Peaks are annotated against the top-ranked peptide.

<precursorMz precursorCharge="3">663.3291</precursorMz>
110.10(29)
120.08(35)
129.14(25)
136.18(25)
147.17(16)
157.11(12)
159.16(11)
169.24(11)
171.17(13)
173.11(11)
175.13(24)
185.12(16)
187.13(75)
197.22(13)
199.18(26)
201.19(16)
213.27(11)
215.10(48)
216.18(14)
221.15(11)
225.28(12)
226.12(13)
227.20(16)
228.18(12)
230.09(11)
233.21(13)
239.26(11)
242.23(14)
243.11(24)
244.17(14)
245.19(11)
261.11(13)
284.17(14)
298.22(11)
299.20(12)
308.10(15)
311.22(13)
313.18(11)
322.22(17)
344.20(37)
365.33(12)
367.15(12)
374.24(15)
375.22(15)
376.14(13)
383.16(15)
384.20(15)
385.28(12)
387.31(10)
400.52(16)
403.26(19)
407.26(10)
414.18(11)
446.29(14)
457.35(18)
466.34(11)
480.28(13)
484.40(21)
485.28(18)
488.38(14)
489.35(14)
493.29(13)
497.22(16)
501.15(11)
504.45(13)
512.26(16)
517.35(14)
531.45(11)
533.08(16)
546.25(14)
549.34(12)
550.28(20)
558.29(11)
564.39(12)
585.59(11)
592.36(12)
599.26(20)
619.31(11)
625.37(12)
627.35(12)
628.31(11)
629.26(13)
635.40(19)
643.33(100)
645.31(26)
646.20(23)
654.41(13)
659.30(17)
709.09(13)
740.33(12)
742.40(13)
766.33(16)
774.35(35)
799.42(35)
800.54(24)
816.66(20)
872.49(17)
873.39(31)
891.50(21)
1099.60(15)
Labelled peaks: 147.17: y1, 187.13: a2, 215.10: b2, 243.11: y2-NH3, 344.20: b3, 374.24: y3, 546.25: y5, 558.29: b10++, 643.33: y6, 740.33: b7, 766.33: y14++, 774.35: y7, 873.39: y8
Leading candidate: TIELPEGVEM(ox)VMPGDNIK (confident)
Elemental formula: C85H142N20O30S2
Calculated mass: 1986.9642 Da
Mass error: +0.6 ppm
Observed mass: 1986.965 Da

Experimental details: Species sampled: Salmonella phage SPN3US. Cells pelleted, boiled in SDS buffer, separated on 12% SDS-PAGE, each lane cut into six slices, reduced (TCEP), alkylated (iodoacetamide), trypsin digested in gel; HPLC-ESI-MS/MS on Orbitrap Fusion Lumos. Sample conditions: material: cells; medium: M9CA medium with glucose. The digestion used trypsin. Instrument of acquisition: Orbitrap Fusion Lumos. Fragment m/z values are accurate only to about 0.5.